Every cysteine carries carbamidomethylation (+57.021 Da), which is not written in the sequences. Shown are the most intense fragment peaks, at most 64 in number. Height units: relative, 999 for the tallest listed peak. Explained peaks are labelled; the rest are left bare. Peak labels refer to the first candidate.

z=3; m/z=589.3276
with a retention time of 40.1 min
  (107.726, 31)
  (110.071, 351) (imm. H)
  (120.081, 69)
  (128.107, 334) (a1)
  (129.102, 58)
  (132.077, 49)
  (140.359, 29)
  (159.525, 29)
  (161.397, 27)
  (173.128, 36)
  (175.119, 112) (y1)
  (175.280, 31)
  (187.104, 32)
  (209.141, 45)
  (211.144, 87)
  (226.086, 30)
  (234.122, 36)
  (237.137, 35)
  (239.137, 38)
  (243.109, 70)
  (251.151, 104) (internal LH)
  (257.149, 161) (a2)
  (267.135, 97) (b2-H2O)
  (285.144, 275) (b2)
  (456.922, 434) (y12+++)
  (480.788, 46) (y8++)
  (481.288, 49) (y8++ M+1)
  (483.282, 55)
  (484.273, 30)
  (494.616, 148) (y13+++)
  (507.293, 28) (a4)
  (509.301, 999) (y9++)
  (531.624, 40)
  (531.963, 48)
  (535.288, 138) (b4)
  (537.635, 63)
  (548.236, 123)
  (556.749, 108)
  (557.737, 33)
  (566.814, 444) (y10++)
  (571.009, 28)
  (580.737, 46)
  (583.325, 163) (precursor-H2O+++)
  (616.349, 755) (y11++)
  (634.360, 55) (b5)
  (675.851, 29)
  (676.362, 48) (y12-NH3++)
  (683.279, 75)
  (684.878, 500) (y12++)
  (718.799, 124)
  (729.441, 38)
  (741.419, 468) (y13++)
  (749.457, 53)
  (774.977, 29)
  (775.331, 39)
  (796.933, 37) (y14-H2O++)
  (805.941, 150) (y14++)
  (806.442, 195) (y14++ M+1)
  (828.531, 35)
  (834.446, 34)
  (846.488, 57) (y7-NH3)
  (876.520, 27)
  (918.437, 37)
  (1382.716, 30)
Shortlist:
#1 [+42.0106]-LELHVDGPPPRPQLR [99%]
Modifications: acetylation on the N-terminus
Chemical formula: C79H128N24O22
Calculated mass: 1764.9635 Da
Backbone bonds with an ion: 8 of 14
Species: Homo sapiens
Stretches of unproven order: P8-L14

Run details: The sample was prepared from Homo sapiens. Protease: trypsin. How were the ions fragmented? By HCD.